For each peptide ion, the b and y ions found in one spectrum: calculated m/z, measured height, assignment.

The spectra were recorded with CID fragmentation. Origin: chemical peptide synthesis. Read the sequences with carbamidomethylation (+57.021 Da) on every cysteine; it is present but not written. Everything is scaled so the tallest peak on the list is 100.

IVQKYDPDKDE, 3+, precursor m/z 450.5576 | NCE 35
148.0604 ... 1 (y1)
213.1598 ... 20 (b2)
235.1603 ... 1 (b4 2+)
263.0874 ... 1 (y2)
302.1347 ... 12 (y5 2+)
316.6920 ... 1 (b5 2+)
341.2183 ... 2 (b3)
374.2054 ... 16 (b6 2+)
391.1823 ... 1 (y3)
422.7318 ... 3 (b7 2+)
469.3133 ... 1 (b4)
480.2453 ... 1 (b8 2+)
505.2273 ... 3 (y8 2+)
506.2093 ... 2 (y4)
569.2566 ... 100 (y9 2+)
601.8062 ... 1 (b10 2+)
603.2620 ... 19 (y5)
618.7908 ... 28 (y10 2+)
632.3766 ... 1 (b5)
718.2890 ... 1 (y6)
747.4036 ... 5 (b6)
881.3523 ... 1 (y7)
959.4833 ... 1 (b8)
1009.4473 ... 1 (y8)

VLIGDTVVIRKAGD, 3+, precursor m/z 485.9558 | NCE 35
191.0663 ... 1 (y2)
213.1598 ... 8 (b2)
262.1034 ... 1 (y3)
326.2438 ... 1 (b3)
330.1954 ... 1 (y6 2+)
379.7296 ... 1 (y7 2+)
383.2653 ... 1 (b4)
390.1983 ... 1 (y4)
429.2638 ... 1 (y8 2+)
479.7876 ... 1 (y9 2+)
498.2922 ... 1 (b5)
537.3011 ... 1 (y10 2+)
546.2994 ... 1 (y5)
565.8118 ... 13 (y11 2+)
597.8821 ... 1 (b11 2+)
599.3399 ... 1 (b6)
622.3539 ... 100 (y12 2+)
633.4006 ... 1 (b12 2+)
659.3835 ... 1 (y6)
661.9114 ... 1 (b13 2+)
678.8959 ... 3 (y13 2+)
698.4083 ... 1 (b7)
758.4519 ... 1 (y7)
797.4767 ... 1 (b8)
857.5203 ... 1 (y8)
910.5608 ... 1 (b9)
958.5680 ... 1 (y9)

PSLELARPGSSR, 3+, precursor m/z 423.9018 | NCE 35
175.0951 ... 1 (y3 2+)
175.1190 ... 1 (y1)
185.0921 ... 10 (b2)
203.6059 ... 1 (y4 2+)
252.1323 ... 2 (y5 2+)
262.1510 ... 1 (y2)
298.1761 ... 3 (b3)
330.1828 ... 3 (y6 2+)
349.1830 ... 1 (y3)
365.7014 ... 8 (y7 2+)
384.2242 ... 12 (b7 2+)
406.2045 ... 2 (y4)
422.2434 ... 1 (y8 2+)
427.2187 ... 1 (b4)
432.7505 ... 1 (b8 2+)
461.2613 ... 1 (b9 2+)
486.7647 ... 44 (y9 2+)
503.2572 ... 13 (y5)
540.3028 ... 2 (b5)
543.3067 ... 100 (y10 2+)
548.2933 ... 1 (b11 2+)
586.8228 ... 75 (y11 2+)
611.3399 ... 1 (b6)
767.4410 ... 1 (b7)

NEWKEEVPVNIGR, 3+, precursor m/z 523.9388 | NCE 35
175.1190 ... 1 (y1)
230.1373 ... 1 (y4 2+)
232.1404 ... 1 (y2)
244.0928 ... 4 (b2)
279.6372 ... 1 (b4 2+)
279.6715 ... 1 (y5 2+)
328.1979 ... 100 (y6 2+)
344.1585 ... 1 (b5 2+)
345.2245 ... 2 (y3)
377.7321 ... 3 (y7 2+)
408.6798 ... 3 (b6 2+)
430.1721 ... 2 (b3)
442.2534 ... 1 (y8 2+)
458.2140 ... 40 (b7 2+)
459.2674 ... 18 (y4)
506.7404 ... 4 (b8 2+)
506.7747 ... 4 (y9 2+)
556.2745 ... 3 (b9 2+)
558.2671 ... 5 (b4)
558.3358 ... 5 (y5)
570.8222 ... 2 (y10 2+)
613.2960 ... 1 (b10 2+)
655.3886 ... 38 (y6)
663.8619 ... 12 (y11 2+)
669.8381 ... 1 (b11 2+)
687.3097 ... 1 (b5)
698.3488 ... 1 (b12 2+)
728.3832 ... 1 (y12 2+)
754.4570 ... 1 (y7)
816.3522 ... 8 (b6)
883.4996 ... 1 (y8)
915.4207 ... 32 (b7)
1012.4734 ... 1 (b8)
1012.5422 ... 1 (y9)
1111.5419 ... 1 (b9)
1225.5848 ... 1 (b10)

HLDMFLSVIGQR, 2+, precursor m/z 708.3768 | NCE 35
251.1503 ... 20 (b2)
303.1775 ... 2 (y2)
330.1954 ... 1 (y6 2+)
360.1990 ... 9 (y3)
366.1772 ... 9 (b3)
379.1887 ... 3 (b6 2+)
422.7047 ... 3 (b7 2+)
460.2716 ... 1 (y8 2+)
472.2390 ... 7 (b8 2+)
473.2831 ... 16 (y4)
497.2177 ... 12 (b4)
557.2917 ... 8 (b10 2+)
572.3515 ... 43 (y5)
583.3054 ... 3 (y10 2+)
621.3210 ... 8 (b11 2+)
644.2861 ... 30 (b5)
659.3835 ... 40 (y6)
757.3702 ... 19 (b6)
772.4676 ... 25 (y7)
844.4022 ... 7 (b7)
919.5359 ... 28 (y8)
943.4706 ... 20 (b8)
1050.5764 ... 27 (y9)
1056.5547 ... 11 (b9)
1113.5762 ... 5 (b10)
1165.6034 ... 100 (y10)
1241.6348 ... 10 (b11)
1278.6875 ... 20 (y11)

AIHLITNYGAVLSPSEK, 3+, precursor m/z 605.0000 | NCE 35
182.0974 ... 1 (y3 2+)
185.1284 ... 1 (b2)
218.1394 ... 1 (b4 2+)
230.6237 ... 1 (y4 2+)
274.1397 ... 1 (y5 2+)
276.1554 ... 1 (y2)
322.1874 ... 2 (b3)
325.2052 ... 1 (b6 2+)
330.6818 ... 2 (y6 2+)
363.1874 ... 4 (y3)
380.2160 ... 7 (y7 2+)
382.2267 ... 1 (b7 2+)
415.7346 ... 1 (y8 2+)
435.2714 ... 4 (b4)
444.2453 ... 4 (y9 2+)
460.2402 ... 19 (y4)
463.7584 ... 6 (b8 2+)
492.2691 ... 10 (b9 2+)
525.7769 ... 6 (y10 2+)
527.7877 ... 26 (b10 2+)
547.2722 ... 71 (y5)
548.3555 ... 28 (b5)
577.3218 ... 100 (b11 2+)
582.7984 ... 10 (y11 2+)
633.3223 ... 2 (y12 2+)
633.8639 ... 51 (b12 2+)
649.4032 ... 2 (b6)
660.3563 ... 70 (y6)
677.3799 ... 26 (b13 2+)
689.8643 ... 4 (y13 2+)
746.4063 ... 2 (y14 2+)
759.4247 ... 21 (y7)
763.4461 ... 6 (b7)
769.4223 ... 3 (b15 2+)
814.9358 ... 3 (y15 2+)
830.4618 ... 6 (y8)
833.9436 ... 5 (b16 2+)
871.4778 ... 1 (y16 2+)
887.4833 ... 8 (y9)
926.5094 ... 4 (b8)
983.5309 ... 3 (b9)
1050.5466 ... 1 (y10)
1054.5680 ... 21 (b10)
1153.6365 ... 6 (b11)
1266.7205 ... 1 (b12)
1353.7526 ... 1 (b13)